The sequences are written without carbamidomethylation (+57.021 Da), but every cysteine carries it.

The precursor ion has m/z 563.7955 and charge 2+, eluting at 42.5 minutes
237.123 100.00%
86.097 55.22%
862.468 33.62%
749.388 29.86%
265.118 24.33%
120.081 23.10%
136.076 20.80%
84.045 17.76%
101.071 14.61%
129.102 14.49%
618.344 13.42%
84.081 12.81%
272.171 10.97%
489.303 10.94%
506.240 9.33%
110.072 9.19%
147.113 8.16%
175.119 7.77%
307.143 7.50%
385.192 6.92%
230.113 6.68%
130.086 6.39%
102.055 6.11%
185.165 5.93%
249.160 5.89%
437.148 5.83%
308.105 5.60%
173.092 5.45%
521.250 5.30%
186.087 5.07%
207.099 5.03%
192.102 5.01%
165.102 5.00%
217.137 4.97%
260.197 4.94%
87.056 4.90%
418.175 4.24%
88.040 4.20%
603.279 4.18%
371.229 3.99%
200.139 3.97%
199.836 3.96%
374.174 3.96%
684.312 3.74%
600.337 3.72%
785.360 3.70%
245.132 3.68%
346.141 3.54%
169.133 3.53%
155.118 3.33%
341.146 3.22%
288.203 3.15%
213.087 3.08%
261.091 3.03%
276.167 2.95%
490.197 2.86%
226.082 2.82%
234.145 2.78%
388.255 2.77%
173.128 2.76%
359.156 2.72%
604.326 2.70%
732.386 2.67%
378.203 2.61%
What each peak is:
m/z 84.045: Imm-E-18
m/z 84.081: Imm-K-17
m/z 86.097: Imm-L/I
m/z 101.071: Imm-Q
m/z 102.055: Imm-E
m/z 129.102: y1-18
m/z 130.086: y1-17
m/z 136.076: Imm-Y
m/z 147.113: y1
m/z 217.137: internal LM-28
m/z 230.113: internal TQ
m/z 237.123: a2
m/z 245.132: internal LM
m/z 260.197: y2
m/z 261.091: internal ME
m/z 265.118: b2
m/z 341.146: internal ETQ-18
m/z 359.156: internal ETQ
m/z 371.229: y3-17
m/z 374.174: internal LME
m/z 378.203: b3
m/z 388.255: y3
m/z 489.303: y4
m/z 490.197: internal METQ
m/z 600.337: y5-18
m/z 618.344: y5
m/z 749.388: y6
m/z 862.468: y7
Leading candidate: TYLMETQLK (99%)
Modifications: none; Calculated monoisotopic mass: 1125.5740 Da; Error: +2.2 ppm; Matched intensity: 68%; Measured neutral mass: 1125.576 Da; Order taken from the database: T1-Y2

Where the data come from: The biological material was derived from Schistosoma mansoni. Experimental condition: material: esophageal fragment; time: adult, 45 days after mouse infection. Proteins were proteolysed with trypsin.